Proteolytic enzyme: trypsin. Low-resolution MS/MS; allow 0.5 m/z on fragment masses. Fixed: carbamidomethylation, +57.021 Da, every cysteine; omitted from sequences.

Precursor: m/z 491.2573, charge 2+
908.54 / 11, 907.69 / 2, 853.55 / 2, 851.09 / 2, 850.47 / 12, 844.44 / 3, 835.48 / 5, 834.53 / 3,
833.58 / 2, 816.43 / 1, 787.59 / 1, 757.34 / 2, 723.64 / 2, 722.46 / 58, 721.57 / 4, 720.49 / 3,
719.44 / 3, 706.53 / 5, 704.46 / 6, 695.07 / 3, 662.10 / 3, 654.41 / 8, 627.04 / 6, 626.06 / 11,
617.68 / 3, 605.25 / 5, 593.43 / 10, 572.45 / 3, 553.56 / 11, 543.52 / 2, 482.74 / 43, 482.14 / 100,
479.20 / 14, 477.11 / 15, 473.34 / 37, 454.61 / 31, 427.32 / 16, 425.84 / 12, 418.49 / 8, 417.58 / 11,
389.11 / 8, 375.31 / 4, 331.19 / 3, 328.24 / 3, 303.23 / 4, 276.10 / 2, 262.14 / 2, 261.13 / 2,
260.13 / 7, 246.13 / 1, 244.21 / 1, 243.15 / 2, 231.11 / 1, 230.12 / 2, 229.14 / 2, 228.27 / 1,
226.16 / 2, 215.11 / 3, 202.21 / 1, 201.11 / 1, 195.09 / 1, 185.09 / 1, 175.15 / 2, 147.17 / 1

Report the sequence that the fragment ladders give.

Precursor: m/z 491.2573; charge: 2+; neutral mass: 980.500 Da.

The y ions, taken from the C-terminus, build up from water plus a proton (19.018):
y2 276.10: +257.08 = a gap that fits A + W, or C(+57.02) + P, or E + K/Q, or R + T (order open)
y3 375.31: +99.21 = V
y5 593.43: +218.12 = a gap that fits A + F, or A + M(+15.99), or M + S (order open)
y6 722.46: +129.03 = E
y7 850.47: +128.01 = K/Q
Taking the last y ion from MH+ leaves 131.04 = M

With a proton (1.007) as the starting point, the b ladder from the N-terminus reads:
b2 260.13: +259.12 = a gap that fits C(+57.02) + V, or K/Q + M (order open)
b3 389.11: +128.98 = E
b ion 706.53: +317.42 = a gap that fits M + W (order open)
b ion 835.48: +128.95 = E
End of the b ladder to MH+ - H2O: 128.02 = K/Q

That gives M(K/Q)E[218.12 Da]VE(K/Q); these steps do not settle the rest.

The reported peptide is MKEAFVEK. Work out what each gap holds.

AF weighs 218.106, for the gap of 218.12.
The whole peptide comes to 980.500 Da, against 980.500 measured.

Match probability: 0.99
Ions assigned:
prec-H2O++	482.14
y6	722.46
y7	850.47
y7++	425.84
y5	593.43
b3	389.11
b2	260.13
y6-H2O	704.46
b7	835.48
b6	706.53
y3	375.31
y2	276.10
y6 isotope	723.64
y7-NH3	833.58
b2-NH3	243.15